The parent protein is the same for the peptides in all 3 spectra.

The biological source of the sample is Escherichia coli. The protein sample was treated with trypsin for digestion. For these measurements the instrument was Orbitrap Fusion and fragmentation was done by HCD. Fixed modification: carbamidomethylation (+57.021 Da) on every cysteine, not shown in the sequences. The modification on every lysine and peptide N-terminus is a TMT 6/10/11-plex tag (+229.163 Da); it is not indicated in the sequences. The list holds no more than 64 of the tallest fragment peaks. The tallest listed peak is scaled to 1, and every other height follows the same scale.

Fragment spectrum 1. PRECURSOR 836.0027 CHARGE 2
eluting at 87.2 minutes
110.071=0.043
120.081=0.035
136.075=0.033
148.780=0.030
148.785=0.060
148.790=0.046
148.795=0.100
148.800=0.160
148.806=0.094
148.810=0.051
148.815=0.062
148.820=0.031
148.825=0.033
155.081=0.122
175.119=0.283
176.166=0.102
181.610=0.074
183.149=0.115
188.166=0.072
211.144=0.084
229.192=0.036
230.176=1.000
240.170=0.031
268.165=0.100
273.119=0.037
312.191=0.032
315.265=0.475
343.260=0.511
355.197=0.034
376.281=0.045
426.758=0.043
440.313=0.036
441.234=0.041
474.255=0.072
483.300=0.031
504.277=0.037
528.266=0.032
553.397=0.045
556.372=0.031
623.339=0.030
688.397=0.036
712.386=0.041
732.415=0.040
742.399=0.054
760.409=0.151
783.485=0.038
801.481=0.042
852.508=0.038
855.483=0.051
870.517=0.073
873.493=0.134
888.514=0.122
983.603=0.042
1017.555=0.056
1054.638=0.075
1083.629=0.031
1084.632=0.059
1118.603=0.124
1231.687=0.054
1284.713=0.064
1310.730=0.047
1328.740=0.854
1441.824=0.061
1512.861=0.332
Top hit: LPLTESLALTIDR (0.99)
Annotated peaks:
110.071=0.043 [n/a]
120.081=0.035 [n/a]
136.075=0.033 [n/a]
148.780=0.030 [n/a]
148.785=0.060 [n/a]
148.790=0.046 [n/a]
148.795=0.100 [n/a]
148.800=0.160 [n/a]
148.806=0.094 [n/a]
148.810=0.051 [n/a]
148.815=0.062 [n/a]
148.820=0.031 [n/a]
148.825=0.033 [n/a]
155.081=0.122 [n/a]
175.119=0.283 [y1+]
176.166=0.102 [n/a]
181.610=0.074 [n/a]
183.149=0.115 [int(PL-CO)]
188.166=0.072 [n/a]
211.144=0.084 [int(PL)]
229.192=0.036 [n/a]
230.176=1.000 [n/a]
240.170=0.031 [n/a]
268.165=0.100 [n/a]
273.119=0.037 [y2-NH3+]
312.191=0.032 [int(PLT)]
315.265=0.475 [n/a]
343.260=0.511 [n/a]
355.197=0.034 [n/a]
376.281=0.045 [n/a]
426.758=0.043 [n/a]
440.313=0.036 [n/a]
441.234=0.041 [int(PLTE)]
474.255=0.072 [n/a]
483.300=0.031 [n/a]
504.277=0.037 [y4+]
528.266=0.032 [int(PLTES)]
553.397=0.045 [n/a]
556.372=0.031 [n/a]
623.339=0.030 [n/a]
688.397=0.036 [y6+]
712.386=0.041 [n/a]
732.415=0.040 [n/a]
742.399=0.054 [n/a]
760.409=0.151 [n/a]
783.485=0.038 [b5+]
801.481=0.042 [y7+]
852.508=0.038 [b6-H2O+]
855.483=0.051 [n/a]
870.517=0.073 [b6+]
873.493=0.134 [n/a]
888.514=0.122 [y8+]
983.603=0.042 [b7+]
1017.555=0.056 [y9+]
1054.638=0.075 [b8+]
1083.629=0.031 [n/a]
1084.632=0.059 [n/a]
1118.603=0.124 [y10+]
1231.687=0.054 [y11+]
1284.713=0.064 [n/a]
1310.730=0.047 [y12-H2O+]
1328.740=0.854 [y12+]
1441.824=0.061 [n/a]
1512.861=0.332 [n/a]

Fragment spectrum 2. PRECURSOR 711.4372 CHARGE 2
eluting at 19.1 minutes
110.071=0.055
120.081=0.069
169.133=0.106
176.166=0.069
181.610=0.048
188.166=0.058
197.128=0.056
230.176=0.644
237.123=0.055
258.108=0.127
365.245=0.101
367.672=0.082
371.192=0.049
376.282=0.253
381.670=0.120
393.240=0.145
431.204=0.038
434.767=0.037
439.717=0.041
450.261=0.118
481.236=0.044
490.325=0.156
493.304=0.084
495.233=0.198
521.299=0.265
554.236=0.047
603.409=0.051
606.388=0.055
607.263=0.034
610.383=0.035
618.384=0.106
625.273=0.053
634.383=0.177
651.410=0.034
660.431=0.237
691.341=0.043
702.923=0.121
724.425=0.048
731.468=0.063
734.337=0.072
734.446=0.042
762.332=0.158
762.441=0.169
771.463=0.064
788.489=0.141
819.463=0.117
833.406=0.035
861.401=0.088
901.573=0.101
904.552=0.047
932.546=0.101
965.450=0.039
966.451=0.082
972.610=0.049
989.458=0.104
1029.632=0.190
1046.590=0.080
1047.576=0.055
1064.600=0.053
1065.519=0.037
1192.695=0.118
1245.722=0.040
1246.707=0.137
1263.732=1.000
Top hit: YGALQGLNK (0.99)
Annotated peaks:
110.071=0.055 [n/a]
120.081=0.069 [n/a]
169.133=0.106 [n/a]
176.166=0.069 [n/a]
181.610=0.048 [n/a]
188.166=0.058 [n/a]
197.128=0.056 [n/a]
230.176=0.644 [n/a]
237.123=0.055 [n/a]
258.108=0.127 [n/a]
365.245=0.101 [a1+]
367.672=0.082 [n/a]
371.192=0.049 [n/a]
376.282=0.253 [y1+]
381.670=0.120 [n/a]
393.240=0.145 [b1+]
431.204=0.038 [n/a]
434.767=0.037 [n/a]
439.717=0.041 [n/a]
450.261=0.118 [b2+]
481.236=0.044 [n/a]
490.325=0.156 [y2+]
493.304=0.084 [a3+]
495.233=0.198 [n/a]
521.299=0.265 [b3+]
554.236=0.047 [n/a]
603.409=0.051 [y3+]
606.388=0.055 [a4+]
607.263=0.034 [n/a]
610.383=0.035 [n/a]
618.384=0.106 [n/a]
625.273=0.053 [n/a]
634.383=0.177 [b4+]
651.410=0.034 [n/a]
660.431=0.237 [y4+]
691.341=0.043 [n/a]
702.923=0.121 [precursor-NH3++]
724.425=0.048 [n/a]
731.468=0.063 [n/a]
734.337=0.072 [n/a]
734.446=0.042 [a5+]
762.332=0.158 [n/a]
762.441=0.169 [b5+]
771.463=0.064 [y5-NH3+]
788.489=0.141 [y5+]
819.463=0.117 [b6+]
833.406=0.035 [n/a]
861.401=0.088 [n/a]
901.573=0.101 [y6+]
904.552=0.047 [a7+]
932.546=0.101 [b7+]
965.450=0.039 [n/a]
966.451=0.082 [n/a]
972.610=0.049 [y7+]
989.458=0.104 [n/a]
1029.632=0.190 [y8+]
1046.590=0.080 [b8+]
1047.576=0.055 [n/a]
1064.600=0.053 [n/a]
1065.519=0.037 [n/a]
1192.695=0.118 [n/a]
1245.722=0.040 [n/a]
1246.707=0.137 [n/a]
1263.732=1.000 [n/a]

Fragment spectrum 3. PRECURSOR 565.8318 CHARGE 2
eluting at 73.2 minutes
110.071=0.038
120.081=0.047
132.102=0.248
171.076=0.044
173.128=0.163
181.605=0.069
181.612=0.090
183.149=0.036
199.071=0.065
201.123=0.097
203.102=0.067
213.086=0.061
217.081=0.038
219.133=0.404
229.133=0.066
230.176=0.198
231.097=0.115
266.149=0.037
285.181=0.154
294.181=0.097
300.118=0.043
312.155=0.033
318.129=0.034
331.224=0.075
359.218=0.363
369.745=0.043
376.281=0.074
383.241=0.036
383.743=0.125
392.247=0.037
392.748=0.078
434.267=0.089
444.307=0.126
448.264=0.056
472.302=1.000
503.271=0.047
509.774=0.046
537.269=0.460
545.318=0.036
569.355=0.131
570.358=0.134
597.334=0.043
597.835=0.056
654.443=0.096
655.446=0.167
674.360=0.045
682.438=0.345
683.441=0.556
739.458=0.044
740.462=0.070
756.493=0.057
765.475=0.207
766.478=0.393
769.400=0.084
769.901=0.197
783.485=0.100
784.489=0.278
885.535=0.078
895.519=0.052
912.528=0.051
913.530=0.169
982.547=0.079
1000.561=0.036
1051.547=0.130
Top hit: ELPLTESL (0.99)
Annotated peaks:
110.071=0.038 [n/a]
120.081=0.047 [n/a]
132.102=0.248 [y1+]
171.076=0.044 [n/a]
173.128=0.163 [n/a]
181.605=0.069 [n/a]
181.612=0.090 [n/a]
183.149=0.036 [n/a]
199.071=0.065 [n/a]
201.123=0.097 [y2-H2O+]
203.102=0.067 [n/a]
213.086=0.061 [n/a]
217.081=0.038 [n/a]
219.133=0.404 [y2+]
229.133=0.066 [n/a]
230.176=0.198 [n/a]
231.097=0.115 [n/a]
266.149=0.037 [n/a]
285.181=0.154 [n/a]
294.181=0.097 [n/a]
300.118=0.043 [int(TES-H2O)]
312.155=0.033 [n/a]
318.129=0.034 [int(TES)]
331.224=0.075 [a1+]
359.218=0.363 [b1+]
369.745=0.043 [n/a]
376.281=0.074 [n/a]
383.241=0.036 [n/a]
383.743=0.125 [n/a]
392.247=0.037 [n/a]
392.748=0.078 [n/a]
434.267=0.089 [n/a]
444.307=0.126 [a2+]
448.264=0.056 [n/a]
472.302=1.000 [b2+]
503.271=0.047 [n/a]
509.774=0.046 [n/a]
537.269=0.460 [n/a]
545.318=0.036 [n/a]
569.355=0.131 [b3+]
570.358=0.134 [n/a]
597.334=0.043 [n/a]
597.835=0.056 [n/a]
654.443=0.096 [a4+]
655.446=0.167 [n/a]
674.360=0.045 [n/a]
682.438=0.345 [b4+]
683.441=0.556 [n/a]
739.458=0.044 [n/a]
740.462=0.070 [n/a]
756.493=0.057 [n/a]
765.475=0.207 [b5-H2O+]
766.478=0.393 [n/a]
769.400=0.084 [n/a]
769.901=0.197 [n/a]
783.485=0.100 [b5+]
784.489=0.278 [n/a]
885.535=0.078 [n/a]
895.519=0.052 [n/a]
912.528=0.051 [b6+]
913.530=0.169 [n/a]
982.547=0.079 [n/a]
1000.561=0.036 [n/a]
1051.547=0.130 [n/a]

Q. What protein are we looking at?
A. 2,3-bisphosphoglycerate-dependent phosphoglycerate mutase (gpmA, P62709).

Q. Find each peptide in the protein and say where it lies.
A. YGALQGLNK (92-100), ELPLTESL (147-154), LPLTESLALTIDR (148-160).

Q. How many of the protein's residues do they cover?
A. The covered part amounts to 23 of 250 residues (9%).